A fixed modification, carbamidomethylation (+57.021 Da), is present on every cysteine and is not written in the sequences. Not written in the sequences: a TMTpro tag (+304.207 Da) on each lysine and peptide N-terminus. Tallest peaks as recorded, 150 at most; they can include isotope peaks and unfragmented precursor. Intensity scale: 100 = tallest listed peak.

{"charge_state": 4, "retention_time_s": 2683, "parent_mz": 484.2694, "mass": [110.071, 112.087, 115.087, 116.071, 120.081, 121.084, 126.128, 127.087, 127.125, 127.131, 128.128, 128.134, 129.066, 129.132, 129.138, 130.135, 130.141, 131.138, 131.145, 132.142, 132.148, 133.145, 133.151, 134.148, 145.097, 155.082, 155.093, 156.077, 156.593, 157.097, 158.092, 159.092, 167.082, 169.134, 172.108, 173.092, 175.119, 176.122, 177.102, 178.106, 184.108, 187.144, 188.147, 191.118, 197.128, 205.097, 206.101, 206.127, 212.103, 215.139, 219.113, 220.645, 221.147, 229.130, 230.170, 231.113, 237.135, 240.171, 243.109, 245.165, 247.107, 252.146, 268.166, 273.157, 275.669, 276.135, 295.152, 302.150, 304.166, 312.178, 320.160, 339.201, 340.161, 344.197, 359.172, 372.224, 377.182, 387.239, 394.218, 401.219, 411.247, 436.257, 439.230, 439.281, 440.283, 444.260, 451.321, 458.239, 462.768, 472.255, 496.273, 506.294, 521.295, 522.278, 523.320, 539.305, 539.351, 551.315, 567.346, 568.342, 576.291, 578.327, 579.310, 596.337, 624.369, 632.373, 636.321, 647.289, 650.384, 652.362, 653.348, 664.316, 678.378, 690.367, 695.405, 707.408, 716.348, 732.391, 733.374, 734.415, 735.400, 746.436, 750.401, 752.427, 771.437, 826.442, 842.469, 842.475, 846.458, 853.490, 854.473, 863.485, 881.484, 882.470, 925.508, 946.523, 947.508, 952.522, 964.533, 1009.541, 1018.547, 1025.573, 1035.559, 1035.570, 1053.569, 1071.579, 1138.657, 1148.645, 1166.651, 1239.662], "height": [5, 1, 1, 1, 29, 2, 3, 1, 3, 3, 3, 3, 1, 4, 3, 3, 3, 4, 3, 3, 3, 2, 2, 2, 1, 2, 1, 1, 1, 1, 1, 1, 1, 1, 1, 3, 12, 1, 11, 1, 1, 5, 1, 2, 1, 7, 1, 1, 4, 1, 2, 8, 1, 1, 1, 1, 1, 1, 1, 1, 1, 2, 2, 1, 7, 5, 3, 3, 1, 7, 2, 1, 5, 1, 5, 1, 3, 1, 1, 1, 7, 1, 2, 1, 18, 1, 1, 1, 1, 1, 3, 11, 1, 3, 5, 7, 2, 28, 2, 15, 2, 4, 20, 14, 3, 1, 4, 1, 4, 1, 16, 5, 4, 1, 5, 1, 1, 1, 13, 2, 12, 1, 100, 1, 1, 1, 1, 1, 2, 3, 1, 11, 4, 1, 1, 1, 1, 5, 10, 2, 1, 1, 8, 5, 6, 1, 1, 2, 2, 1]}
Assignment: QYVGFATLPNQVHR, near certain, 99%
Formula: C82[13C]7H137N23[15N]2O23 | Calculated monoisotopic mass: 1933.0495 Da | Cleavages seen: 12 of 13 | Observed mass: 1933.048 Da
Ion assignments: 750.40 y6 | 120.08 imm F | 579.31 b2-NH3 | 653.35 y5 | 568.34 a2 | 596.34 b2 | 733.37 y6-NH3 | 735.40 b4-NH3 | 175.12 y1 | 863.49 y7 | 177.10 GF-CO internal | 964.53 y8 | 539.31 y4 | 312.18 y2 | 205.10 GF internal | 411.25 y3 | 1053.57 b7-H2O | 187.14 TL-CO internal | 110.07 imm H | 952.52 b6-H2O | 695.41 b3 | 340.16 PNQ internal | 276.14 GFA internal | 1035.57 y9 | 212.10 PN internal | 678.38 b3-NH3 | 881.48 b5-H2O | 578.33 b2-H2O | 636.32 y5-NH3 | 129.13 reporter ion | 131.14 reporter ion | 130.14 reporter ion | 128.13 reporter ion | 130.14 reporter ion | 377.18 GFAT internal | 126.13 reporter ion | 127.13 reporter ion | 127.13 reporter ion | 132.14 reporter ion | 131.15 reporter ion | 173.09 AT internal | 132.15 reporter ion | 129.14 reporter ion | 128.13 reporter ion | 522.28 y4-NH3 | 295.15 y2-NH3 | 320.16 YVG internal | 576.29 PNQVH internal | 734.42 b4-H2O | 219.11 FA internal | 1166.65 b8-H2O | 121.08 imm F isotope | 134.15 reporter ion | 439.23 PNQV internal | 191.12 FA-CO internal | 133.15 reporter ion | 155.08 AT-H2O internal | 133.15 reporter ion | 846.46 y7-NH3 | 882.47 b5-NH3 | 304.17 VGF internal | 145.10 AT-CO internal | 215.14 TL internal | 947.51 y8-NH3 | 184.11 PN-CO internal | 158.09 y1-NH3 | 197.13 TL-H2O internal | 178.11 GF-CO internal isotope | 157.10 VG internal | 156.59 y2^2+ | 752.43 b4 | 176.12 y1 isotope | 1071.58 b7 | 237.14 VH internal | 521.30 y4-H2O | 243.11 NQ internal | 206.10 GF internal isotope | 394.22 y3-NH3 | 112.09 imm R-NH3 | 1018.55 y9-NH3 | 1239.66 y11 | 206.13 y3^2+ | 188.15 TL-CO internal isotope | 946.52 y8-H2O

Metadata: Species of origin: Rattus norvegicus. Experimental condition: material: hippocampus; time: young adult (8 weeks old at start); tmt mix: ethanol gavage and water gavage rats; fraction: 13. Digestion enzyme: trypsin. Source instrument: Q Exactive HF.